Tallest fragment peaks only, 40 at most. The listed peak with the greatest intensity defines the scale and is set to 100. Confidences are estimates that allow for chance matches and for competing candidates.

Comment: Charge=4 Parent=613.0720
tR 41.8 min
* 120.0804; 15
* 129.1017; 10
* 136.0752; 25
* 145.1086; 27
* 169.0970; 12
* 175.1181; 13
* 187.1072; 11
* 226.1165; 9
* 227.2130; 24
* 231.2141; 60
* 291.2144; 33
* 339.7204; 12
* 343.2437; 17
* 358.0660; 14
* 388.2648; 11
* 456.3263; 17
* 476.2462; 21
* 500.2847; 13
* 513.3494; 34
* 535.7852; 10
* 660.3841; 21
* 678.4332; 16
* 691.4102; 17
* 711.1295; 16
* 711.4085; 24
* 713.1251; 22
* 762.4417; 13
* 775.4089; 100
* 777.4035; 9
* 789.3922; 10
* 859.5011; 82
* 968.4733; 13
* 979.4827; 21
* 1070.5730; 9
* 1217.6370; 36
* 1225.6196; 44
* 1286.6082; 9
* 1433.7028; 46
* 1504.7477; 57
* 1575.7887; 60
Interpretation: (+144.10)-VVIGM(+15.99)DVAASEFYNDK(+144.10)DK(+144.10) [0.99]
Chemical formula: C100[13C]9H173N24[15N]3O34S
Calculated mass: 2448.2572 Da
Precursor error: +0.7 ppm
Bond coverage: 12 of 17
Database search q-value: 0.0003
Measured neutral mass: 2448.259 Da
Marked peaks: y1 (291.21), y3 (678.43), y3++ (339.72), y6 (1070.57), y6++ (535.79), y7 (1217.64), y9 (1433.70), y10 (1504.75), y11 (1575.79), b2 (343.24), b3 (456.33), b4 (513.35), b5 (660.38), b6 (775.41), b6-CH4SO (711.41), immonium F (120.08), immonium Y (136.08), whole tag (145.11)

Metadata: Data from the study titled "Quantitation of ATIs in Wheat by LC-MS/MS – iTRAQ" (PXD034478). The study covers Triticum aestivum and Triticum turgidum subsp. durum. Amylase/trypsin inhibitors (ATIs) were silenced in common wheat (Bobwhite, by RNAi) and durum wheat (Svevo, by CRISPR-Cas9 editing), and controls and silenced lines were compared by several LC-MS/MS quantitation approaches. In this iTRAQ dataset each durum or common wheat repetition combined the control cultivar (two channels) and one silenced line (two channels) in a 4-plex, fractionated into 12 high-pH fractions. Conditions of this sample: material: wholemeal flour (grain); extract: total extractable protein (50% 1-propanol, Tris-HCl, DTT), tryptic peptides; itraq mix: control cultivar (114, 116) and ATI-silenced line (115, 117). Protease for the digest: trypsin. The experiment used Q Exactive HF as its mass spectrometer.